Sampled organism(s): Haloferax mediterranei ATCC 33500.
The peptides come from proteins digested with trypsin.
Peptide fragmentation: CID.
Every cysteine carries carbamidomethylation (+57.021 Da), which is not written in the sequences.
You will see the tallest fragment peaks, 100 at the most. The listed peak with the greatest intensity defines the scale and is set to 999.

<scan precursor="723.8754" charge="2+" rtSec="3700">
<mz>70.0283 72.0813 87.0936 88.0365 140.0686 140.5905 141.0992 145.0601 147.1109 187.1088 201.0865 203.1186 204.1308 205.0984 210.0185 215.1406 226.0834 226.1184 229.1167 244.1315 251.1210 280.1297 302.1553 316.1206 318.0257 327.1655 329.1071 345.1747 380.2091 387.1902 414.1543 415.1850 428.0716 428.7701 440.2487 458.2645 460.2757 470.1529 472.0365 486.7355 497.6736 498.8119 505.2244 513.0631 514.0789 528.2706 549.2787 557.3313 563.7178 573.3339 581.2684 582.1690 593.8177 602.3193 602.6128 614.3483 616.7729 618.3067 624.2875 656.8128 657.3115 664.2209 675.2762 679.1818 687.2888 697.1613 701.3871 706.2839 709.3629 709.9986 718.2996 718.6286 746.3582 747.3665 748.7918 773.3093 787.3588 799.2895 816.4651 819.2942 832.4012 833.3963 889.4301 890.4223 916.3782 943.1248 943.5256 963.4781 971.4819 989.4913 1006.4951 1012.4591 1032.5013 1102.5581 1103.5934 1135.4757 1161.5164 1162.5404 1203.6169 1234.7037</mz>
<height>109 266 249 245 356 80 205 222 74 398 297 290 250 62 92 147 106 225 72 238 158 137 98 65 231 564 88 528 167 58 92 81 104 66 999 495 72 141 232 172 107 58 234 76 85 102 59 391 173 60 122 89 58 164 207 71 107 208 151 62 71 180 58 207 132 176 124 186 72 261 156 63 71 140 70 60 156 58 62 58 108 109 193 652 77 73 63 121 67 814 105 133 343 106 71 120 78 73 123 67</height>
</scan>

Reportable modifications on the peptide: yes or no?
Yep: carbamylation on the N-terminus.

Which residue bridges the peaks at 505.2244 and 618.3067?
Gap 113.0823: leucine or isoleucine (L/I), residue mass 113.0841.

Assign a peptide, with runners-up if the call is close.
(+43.01)-TVTIVGSQLGDEGK
Confidence in the match: 90%
Not ruled out: none

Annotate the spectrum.
147.1109 → y_1
204.1308 → y_2
505.2244 → y_5
618.3067 → y_6
746.3582 → y_7
833.3963 → y_8
890.4223 → y_9
989.4913 → y_10
1102.5581 → y_11
1203.6169 → y_12
602.3193 → y_12^2+
145.0601 → b_1
244.1315 → b_2
345.1747 → b_3
458.2645 → b_4
557.3313 → b_5
614.3483 → b_6
701.3871 → b_7
187.1088 → y_2-NH3
971.4819 → y_10-H2O
486.7355 → y_10-NH3^2+
226.1184 → b_2-H2O
327.1655 → b_3-H2O
440.2487 → b_4-H2O
72.0813 → immonium V

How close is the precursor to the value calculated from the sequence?
The theoretical value, m/z 723.8754, yields a relative error of 0.0 ppm.

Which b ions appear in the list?
b1, b2, b3, b4, b5, b6 and b7.

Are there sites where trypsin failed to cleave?
No.

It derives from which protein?
Adenylosuccinate synthetase (purA, I3R3P6), residues 2 to 15.